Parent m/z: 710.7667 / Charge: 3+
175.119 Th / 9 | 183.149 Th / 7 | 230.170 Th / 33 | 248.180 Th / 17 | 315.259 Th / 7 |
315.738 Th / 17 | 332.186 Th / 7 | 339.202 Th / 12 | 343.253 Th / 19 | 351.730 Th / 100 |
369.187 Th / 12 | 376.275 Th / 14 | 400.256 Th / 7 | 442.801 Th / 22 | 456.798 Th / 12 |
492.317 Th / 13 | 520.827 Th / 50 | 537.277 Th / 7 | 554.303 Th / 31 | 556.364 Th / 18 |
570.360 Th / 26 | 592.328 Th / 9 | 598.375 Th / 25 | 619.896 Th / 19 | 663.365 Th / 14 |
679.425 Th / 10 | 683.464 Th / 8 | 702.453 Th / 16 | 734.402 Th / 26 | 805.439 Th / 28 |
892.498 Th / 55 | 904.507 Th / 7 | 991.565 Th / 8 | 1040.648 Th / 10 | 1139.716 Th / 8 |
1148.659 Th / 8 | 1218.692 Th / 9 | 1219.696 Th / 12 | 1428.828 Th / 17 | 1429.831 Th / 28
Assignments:
y1 175.119
y5 554.303
y8 892.498
y9 991.565
y12 1218.692
y14 1428.828
b2 702.453
b2++ 351.730
b3++ 400.256
b4++ 456.798
b5++ 492.317
b6 1040.648
b6++ 520.827
b7 1139.716
b7++ 570.360
b8++ 619.896
y3-NH3 369.187
y5-NH3 537.277
PLQ internal 339.202
tag ion 230.170
y12 isotope 1219.696
y14 isotope 1429.831
ID: [+229.1629]-K[+229.1629]DPIAGVVPLQPAPNR
Posterior probability: 99%
PTMs: a TMT 6/10/11-plex tag on the N-terminus and a TMT 6/10/11-plex tag on K1; Formula: C91[13C]8H166N24[15N]2O25; Calculated mass: 2129.2727 Da; Cleavages seen: 9 of 15; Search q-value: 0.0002; Organism: Drosophila melanogaster

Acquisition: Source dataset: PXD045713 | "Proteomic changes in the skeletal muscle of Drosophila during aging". Source organism: Drosophila melanogaster. Recorded for this sample: run type: fraction series; strain: w1118; material: thorax (skeletal muscle), male; mixed conditions: age 1 week and 8 weeks; fraction: 2. Protease used: trypsin. Fragmentation: HCD; instrument: Orbitrap Fusion.